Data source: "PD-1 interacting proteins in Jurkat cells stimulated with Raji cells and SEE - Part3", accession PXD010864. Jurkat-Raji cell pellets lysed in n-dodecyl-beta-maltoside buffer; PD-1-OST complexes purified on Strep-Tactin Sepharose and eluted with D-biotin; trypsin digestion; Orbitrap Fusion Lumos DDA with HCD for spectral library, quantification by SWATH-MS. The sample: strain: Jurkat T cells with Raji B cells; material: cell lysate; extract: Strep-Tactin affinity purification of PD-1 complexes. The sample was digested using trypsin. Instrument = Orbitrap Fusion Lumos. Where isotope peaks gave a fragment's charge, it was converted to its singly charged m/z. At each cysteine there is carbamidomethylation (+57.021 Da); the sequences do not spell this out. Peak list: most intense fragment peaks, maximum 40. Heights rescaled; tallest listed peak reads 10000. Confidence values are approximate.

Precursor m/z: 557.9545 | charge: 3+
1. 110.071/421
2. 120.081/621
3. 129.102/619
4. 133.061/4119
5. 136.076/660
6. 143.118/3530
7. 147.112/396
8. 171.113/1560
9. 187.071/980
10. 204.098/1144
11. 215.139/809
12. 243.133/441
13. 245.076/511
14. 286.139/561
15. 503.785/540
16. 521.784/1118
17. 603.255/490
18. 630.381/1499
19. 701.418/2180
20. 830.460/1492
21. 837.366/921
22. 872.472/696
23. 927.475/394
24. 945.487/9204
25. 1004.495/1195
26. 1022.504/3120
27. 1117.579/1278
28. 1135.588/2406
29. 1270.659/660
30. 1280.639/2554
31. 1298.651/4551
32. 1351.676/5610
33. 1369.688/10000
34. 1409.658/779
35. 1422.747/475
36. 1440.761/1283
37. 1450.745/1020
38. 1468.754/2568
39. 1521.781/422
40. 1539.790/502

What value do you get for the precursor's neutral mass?
First m/z − 1.00728, then × 3: 1670.842 Da.

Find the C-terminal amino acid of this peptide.
N (asparagine).

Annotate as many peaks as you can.
mz,ion
133.061,y1
204.098,y2
243.133,b2
1022.504,b8
1135.588,b9
1298.651,b10
1369.688,b11
1468.754,b12
1539.790,b13
187.071,y2-NH3
286.139,y3-NH3
1004.495,b8-H2O
1117.579,b9-H2O
1280.639,b10-H2O
1351.676,b11-H2O
1450.745,b12-H2O
1521.781,b13-H2O
215.139,a2
1270.659,a10
1440.761,a12
143.118,int. AV-CO
171.113,int. AV
110.071,Imm-H
136.076,Imm-Y

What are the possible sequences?
ELYERPPHLYAVAN
Confidence: almost certain
Alternatives: none close

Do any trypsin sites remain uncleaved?
No site was missed.

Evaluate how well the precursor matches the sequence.
The theoretical value, m/z 557.9545, yields a relative error of 0.0 ppm.

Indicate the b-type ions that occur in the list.
b2, b8, b9, b10, b11, b12 and b13.